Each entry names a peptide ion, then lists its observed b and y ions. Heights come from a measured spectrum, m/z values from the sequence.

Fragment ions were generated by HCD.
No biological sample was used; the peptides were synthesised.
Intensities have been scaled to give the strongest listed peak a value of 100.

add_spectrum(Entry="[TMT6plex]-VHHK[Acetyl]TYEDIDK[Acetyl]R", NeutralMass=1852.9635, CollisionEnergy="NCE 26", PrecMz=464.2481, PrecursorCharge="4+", mzs=[175.1190, 230.6293, 287.1714, 345.2245, 346.5292, 389.5434, 427.8857, 437.7585, 460.2514, 465.5804, 503.9227, 519.2901, 573.3355, 583.8114, 641.3249, 688.3624, 697.8669, 755.3804, 817.4050], intensities=[5, 5, 6, 42, 3, 23, 94, 3, 100, 8, 14, 3, 13, 9, 90, 10, 5, 1, 1], label=["y1", "y3++", "y4++", "y2", "b6+++", "b7+++", "b8+++", "b5++", "y3", "b9+++", "b10+++", "b6++", "y4", "b7++", "b8++", "y5", "b9++", "b10++", "y6"])

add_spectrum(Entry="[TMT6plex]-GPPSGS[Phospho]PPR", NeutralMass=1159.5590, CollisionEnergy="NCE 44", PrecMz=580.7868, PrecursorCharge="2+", mzs=[175.1190, 272.1717, 287.1917, 369.2245, 384.2444, 568.3292, 625.3507], intensities=[100, 14, 60, 92, 26, 45, 17], label=["y1", "y2", "b1", "y3", "b2", "b4", "b5"])

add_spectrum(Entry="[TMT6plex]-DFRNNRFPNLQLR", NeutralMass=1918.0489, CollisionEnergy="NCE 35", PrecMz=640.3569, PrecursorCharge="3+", mzs=[175.1190, 288.2030, 324.6870, 345.1971, 370.7243, 438.7299, 444.2585, 492.2656, 516.7805, 522.3091, 636.3520, 695.8625, 714.4026, 740.4413, 752.4045, 787.9368, 816.4338, 872.9759, 887.5098], intensities=[100, 9, 4, 66, 3, 2, 5, 3, 11, 4, 13, 4, 3, 22, 4, 15, 9, 17, 11], label=["y1", "y2", "b3++", "b1", "y6++", "b5++", "y7++", "b2", "b6++", "y8++", "y10++", "b9++", "y11++", "y6", "b10++", "y12++", "b11++", "b12++", "y7"])

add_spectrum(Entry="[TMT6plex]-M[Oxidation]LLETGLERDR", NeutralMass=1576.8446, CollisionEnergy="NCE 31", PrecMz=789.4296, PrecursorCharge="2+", mzs=[175.1190, 290.1459, 377.2056, 446.2470, 490.2897, 603.3737, 702.3737, 732.4163, 745.3951, 846.4428, 975.4854, 1088.5695, 1132.6122, 1201.6536, 1403.7402], intensities=[100, 9, 7, 4, 4, 4, 64, 11, 10, 13, 5, 6, 6, 9, 31], label=["y1", "y2", "b1", "y3", "b2", "b3", "b10++", "b4", "y6", "y7", "y8", "y9", "b8", "y10", "b10"])

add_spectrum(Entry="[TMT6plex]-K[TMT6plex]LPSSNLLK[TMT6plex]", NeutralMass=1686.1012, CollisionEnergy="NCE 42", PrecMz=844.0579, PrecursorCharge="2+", mzs=[376.2757, 486.3181, 489.3598, 543.3396, 587.4281, 599.8817, 602.4438, 700.5121, 716.4868, 803.5188, 884.5970, 890.5508, 971.6290, 987.6036, 1085.6719, 1100.6876, 1198.7560, 1311.8401], intensities=[50, 3, 20, 16, 100, 3, 8, 36, 4, 5, 4, 4, 2, 34, 16, 10, 5, 5], label=["y1", "b5++", "y2", "b6++", "b1", "b7++", "y3", "b2", "y4", "y5", "b4", "y6", "b5", "y7", "b6", "y8", "b7", "b8"])

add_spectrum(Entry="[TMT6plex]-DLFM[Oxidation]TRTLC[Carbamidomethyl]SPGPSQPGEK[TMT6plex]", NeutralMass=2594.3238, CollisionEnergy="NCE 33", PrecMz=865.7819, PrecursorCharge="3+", mzs=[330.1999, 345.1971, 376.2757, 458.2812, 486.2716, 505.2705, 555.7944, 562.3398, 563.3087, 605.3496, 606.8247, 659.3926, 692.3517, 735.8677, 752.3850, 787.4511, 812.9048, 861.4313, 871.9565, 904.9473, 922.4803, 968.9766, 971.5359, 1028.5574, 1110.5349, 1125.6101, 1126.0742, 1212.6422], intensities=[8, 22, 32, 12, 6, 4, 4, 9, 28, 8, 5, 100, 4, 8, 4, 6, 4, 12, 19, 5, 4, 17, 7, 6, 4, 15, 4, 6], label=["y4++", "b1", "y1", "b2", "y7++", "b6++", "b7++", "y3", "y9++", "b3", "y10++", "y4", "b9++", "b10++", "b4", "y5", "b12++", "b13++", "y14++", "b14++", "y15++", "b15++", "y7", "y8", "b18++", "y9", "y18++", "y10"])

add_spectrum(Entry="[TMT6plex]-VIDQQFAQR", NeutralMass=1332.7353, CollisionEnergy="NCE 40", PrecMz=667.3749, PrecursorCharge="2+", mzs=[175.1190, 329.2386, 374.2146, 442.3227, 521.2831, 557.3496, 685.4082, 777.4002, 813.4668, 892.4272, 960.5352, 1005.5112, 1031.5723, 1159.6309], intensities=[58, 72, 16, 40, 15, 78, 32, 100, 63, 27, 16, 43, 11, 18], label=["y1", "b1", "y3", "b2", "y4", "b3", "b4", "y6", "b5", "y7", "b6", "y8", "b7", "b8"])

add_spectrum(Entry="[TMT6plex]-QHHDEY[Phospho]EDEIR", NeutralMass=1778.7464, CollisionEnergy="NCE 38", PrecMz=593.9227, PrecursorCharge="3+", mzs=[175.1190, 248.1475, 288.2030, 316.6769, 358.2288, 374.1904, 417.2456, 438.7117, 495.2877, 532.2725, 560.2266, 624.7479, 632.3466, 643.2402, 661.3151, 682.2613, 711.7697, 746.7826, 803.3246, 876.4161, 904.3448, 1033.3875, 1148.4143, 1285.4733], intensities=[49, 2, 56, 16, 48, 67, 24, 25, 100, 11, 19, 6, 7, 23, 10, 35, 4, 13, 3, 2, 14, 13, 28, 3], label=["y1", "b2++", "y2", "b3++", "b1", "b4++", "y3", "b5++", "b2", "y4", "b6++", "b7++", "b3", "y9++", "y5", "b8++", "y10++", "b9++", "b10++", "b5", "y6", "y7", "y8", "y9"])

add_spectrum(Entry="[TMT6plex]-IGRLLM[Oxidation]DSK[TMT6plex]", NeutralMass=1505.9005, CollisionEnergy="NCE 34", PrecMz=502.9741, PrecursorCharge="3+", mzs=[278.6920, 376.2757, 463.3078, 522.8073, 578.3347], intensities=[29, 29, 100, 43, 43], label=["b3++", "y1", "y2", "b7++", "y3"])

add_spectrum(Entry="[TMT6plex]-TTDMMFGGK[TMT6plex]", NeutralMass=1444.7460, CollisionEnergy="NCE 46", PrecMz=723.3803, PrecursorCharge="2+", mzs=[331.2179, 376.2757, 432.2656, 433.2972, 490.3187, 547.2925, 637.3871, 678.3330, 768.4276, 809.3735, 899.4680], intensities=[21, 14, 5, 8, 16, 100, 9, 21, 5, 10, 3], label=["b1", "y1", "b2", "y2", "y3", "b3", "y4", "b4", "y5", "b5", "y6"])

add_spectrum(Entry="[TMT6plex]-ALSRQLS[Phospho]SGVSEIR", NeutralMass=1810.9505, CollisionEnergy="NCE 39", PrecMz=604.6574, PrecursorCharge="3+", mzs=[175.1190, 288.2030, 301.2073, 329.2159, 393.2452, 414.2914, 417.2456, 449.7872, 501.3234, 504.2776, 603.3461, 654.8474, 657.4245, 660.3675, 747.3995], intensities=[56, 100, 8, 26, 10, 10, 3, 6, 8, 11, 4, 2, 4, 10, 12], label=["y1", "y2", "b1", "b4++", "b5++", "b2", "y3", "b6++", "b3", "y4", "y5", "b10++", "b4", "y6", "y7"])

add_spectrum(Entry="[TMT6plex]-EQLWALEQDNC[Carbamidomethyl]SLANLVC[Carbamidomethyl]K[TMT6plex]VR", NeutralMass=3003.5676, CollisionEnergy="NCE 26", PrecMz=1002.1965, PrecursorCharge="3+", mzs=[175.1190, 359.2128, 445.7758, 502.3178, 559.3393, 600.3555, 694.9159, 786.4348, 791.4759, 831.9527, 857.4719, 890.5443, 953.4954, 970.5559, 1018.0167, 1074.5587, 1099.5985, 1110.0774, 1117.6713, 1188.7084, 1203.1169, 1342.6841, 1415.7352], intensities=[25, 27, 8, 7, 11, 47, 10, 31, 11, 100, 48, 15, 31, 39, 16, 15, 24, 34, 21, 11, 23, 25, 16], label=["y1", "b1", "y5++", "y6++", "y7++", "b3", "y10++", "b4", "y4", "y12++", "b5", "y5", "y14++", "b6", "y15++", "y16++", "b7", "y17++", "y7", "y8", "y18++", "b9", "b20++"])

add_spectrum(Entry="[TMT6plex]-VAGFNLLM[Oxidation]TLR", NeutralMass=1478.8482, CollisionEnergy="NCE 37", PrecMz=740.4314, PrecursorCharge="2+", mzs=[175.1190, 288.2030, 329.2386, 389.2507, 400.2757, 457.2972, 536.2861, 604.3656, 649.3702, 718.4086, 762.4542, 831.4926, 876.4971, 944.5767, 1023.5656, 1080.5870, 1091.6121, 1151.6241, 1192.6598, 1305.7438], intensities=[70, 25, 95, 18, 43, 22, 1, 26, 2, 100, 2, 88, 2, 55, 2, 8, 5, 19, 2, 2], label=["y1", "y2", "b1", "y3", "b2", "b3", "y4", "b4", "y5", "b5", "y6", "b6", "y7", "b7", "y8", "y9", "b8", "y10", "b9", "b10"])